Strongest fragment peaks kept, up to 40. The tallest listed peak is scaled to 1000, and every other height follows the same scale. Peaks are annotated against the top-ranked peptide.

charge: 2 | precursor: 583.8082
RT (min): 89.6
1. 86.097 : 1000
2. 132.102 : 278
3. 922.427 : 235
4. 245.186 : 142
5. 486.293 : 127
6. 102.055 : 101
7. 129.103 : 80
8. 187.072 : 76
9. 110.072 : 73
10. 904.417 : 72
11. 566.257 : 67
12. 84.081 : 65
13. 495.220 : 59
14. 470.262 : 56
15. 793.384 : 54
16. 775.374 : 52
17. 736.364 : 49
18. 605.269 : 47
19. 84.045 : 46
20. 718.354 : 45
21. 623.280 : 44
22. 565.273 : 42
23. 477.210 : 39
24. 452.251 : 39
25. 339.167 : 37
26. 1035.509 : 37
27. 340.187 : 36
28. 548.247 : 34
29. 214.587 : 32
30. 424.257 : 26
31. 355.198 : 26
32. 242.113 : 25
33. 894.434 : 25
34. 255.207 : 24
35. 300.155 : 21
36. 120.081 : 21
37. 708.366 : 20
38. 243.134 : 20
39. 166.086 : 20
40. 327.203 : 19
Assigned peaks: imm. L/I 86.097 | y1 132.102 | b9 922.427 | y2 245.186 | a1 102.055 | int. GE 187.072 | imm. H 110.072 | b9-H2O 904.417 | b5 566.257 | b4 495.220 | b8 793.384 | b8-H2O 775.374 | b7 736.364 | b6-H2O 605.269 | imm. E-H2O 84.045 | b7-H2O 718.354 | b6 623.280 | b4-H2O 477.210 | b10 1035.509 | b5-H2O 548.247 | a9 894.434 | int. LGE 300.155 | a7 708.366 | int. EL 243.134
Best candidate: EEVHAGLGELL, 0.99
Molecular formula: C51H83N13O18
Calculated monoisotopic mass: 1165.5979 Da
Bond coverage: 7 of 10
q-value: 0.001
From protein: Serpin H1 (SERPINH1, P50454)
Position in protein: 105-115
Organism: Homo sapiens
Order not fixed by the main ion series: E1-H4

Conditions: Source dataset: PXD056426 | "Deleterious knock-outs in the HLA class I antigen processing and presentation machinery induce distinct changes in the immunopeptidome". Source species: Homo sapiens. Sample conditions: strain: HAP1; material: cultured cells; extract: HLA class I immunopeptides (W6/32 immunoprecipitation). These are peptides measured without any protease digest. Mass spectrometer: Q Exactive HF. Fragmentation method: HCD.